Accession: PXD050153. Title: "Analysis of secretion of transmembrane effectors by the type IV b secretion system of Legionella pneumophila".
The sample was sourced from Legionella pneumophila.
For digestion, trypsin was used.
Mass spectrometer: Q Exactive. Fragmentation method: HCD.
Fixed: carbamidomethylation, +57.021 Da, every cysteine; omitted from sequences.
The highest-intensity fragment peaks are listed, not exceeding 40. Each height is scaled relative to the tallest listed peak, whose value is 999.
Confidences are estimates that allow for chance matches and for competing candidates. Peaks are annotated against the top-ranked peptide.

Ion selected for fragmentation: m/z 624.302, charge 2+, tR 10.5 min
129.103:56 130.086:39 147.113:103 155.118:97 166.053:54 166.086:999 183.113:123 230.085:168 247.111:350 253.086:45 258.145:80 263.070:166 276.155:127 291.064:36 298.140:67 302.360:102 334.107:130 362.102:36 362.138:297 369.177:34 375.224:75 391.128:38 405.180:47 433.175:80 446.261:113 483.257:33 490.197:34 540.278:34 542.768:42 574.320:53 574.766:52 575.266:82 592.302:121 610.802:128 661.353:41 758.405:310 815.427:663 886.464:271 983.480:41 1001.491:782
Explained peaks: 129.103 y1-H2O | 130.086 y1-NH3 | 147.113 y1 | 183.113 b2-CH4SO | 247.111 b2 | 258.145 y2-H2O | 263.070 int M[Oxidation]D | 276.155 y2 | 298.140 b3-CH4SO | 334.107 int M[Oxidation]DA | 362.138 b3 | 369.177 b4-CH4SO | 375.224 y3 | 391.128 int M[Oxidation]DAG | 405.180 a4 | 433.175 b4 | 446.261 y4 | 483.257 int PSQAV | 490.197 b5 | 542.768 y11-CH4SO^2 | 574.320 y5 | 574.766 y11^2 | 592.302 p-CH4SO^2 | 661.353 y6 | 758.405 y7 | 815.427 y8 | 886.464 y9 | 983.480 y10-H2O | 1001.491 y10
Peptide: VM[Oxidation]DAGPSQAVEK (confidence 99%)
Modified residues: oxidation on M2
Elemental formula: C51H86N14O20S
Calculated monoisotopic mass: 1246.5864 Da
Cleavages seen: 11 of 11